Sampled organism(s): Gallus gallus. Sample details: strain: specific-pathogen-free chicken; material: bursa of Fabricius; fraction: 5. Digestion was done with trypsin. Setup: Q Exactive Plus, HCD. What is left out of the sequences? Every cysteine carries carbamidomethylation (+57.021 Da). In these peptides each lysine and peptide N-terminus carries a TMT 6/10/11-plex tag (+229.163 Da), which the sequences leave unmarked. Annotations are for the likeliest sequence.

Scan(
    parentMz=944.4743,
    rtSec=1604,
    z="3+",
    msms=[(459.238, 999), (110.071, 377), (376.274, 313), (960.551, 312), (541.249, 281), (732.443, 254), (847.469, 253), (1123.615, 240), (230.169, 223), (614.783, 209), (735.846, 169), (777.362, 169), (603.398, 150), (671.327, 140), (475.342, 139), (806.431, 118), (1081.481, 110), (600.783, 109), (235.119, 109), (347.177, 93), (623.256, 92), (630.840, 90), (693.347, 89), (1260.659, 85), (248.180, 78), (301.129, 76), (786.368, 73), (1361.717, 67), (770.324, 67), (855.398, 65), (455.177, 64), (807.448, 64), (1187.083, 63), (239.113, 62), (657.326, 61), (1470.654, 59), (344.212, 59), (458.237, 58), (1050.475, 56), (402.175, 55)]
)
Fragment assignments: 376.274: y(1), 475.342: y(2), 603.398: y(3), 732.443: y(4), 847.469: y(5), 960.551: y(6), 1123.615: y(7), 1260.659: y(8), 630.840: y(8)^2+, 1361.717: y(9), 1187.083: y(17)^2+, 344.212: b(1), 459.238: b(2), 693.347: b(4), 347.177: b(4)^2+, 806.431: b(5), 1081.481: b(7), 541.249: b(7)^2+, 614.783: b(8)^2+, 671.327: b(9)^2+, 735.846: b(10)^2+, 786.368: b(11)^2+, 1050.475: b(15)^2+, 777.362: b(11)-H2O^2+, 235.119: PH internal, 239.113: TH internal, 301.129: HY internal, 402.175: THY internal, 623.256: PHLCD internal, 770.324: PHLCDF internal, 110.071: immonium H, 230.169: whole tag
Peptide: NDPHLCDFIETHYLDEQVK (99%)
Monoisotopic mass: 2830.4002 Da
Precursor mass error: +0.3 ppm
Share of listed intensity explained: 91%
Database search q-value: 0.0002
Protein: Ferritin heavy chain (FTH, P08267)
Protein positions: 125-143
Neutral mass: 2830.401 Da
Residues the ladder does not order: P3-H4, C6-D7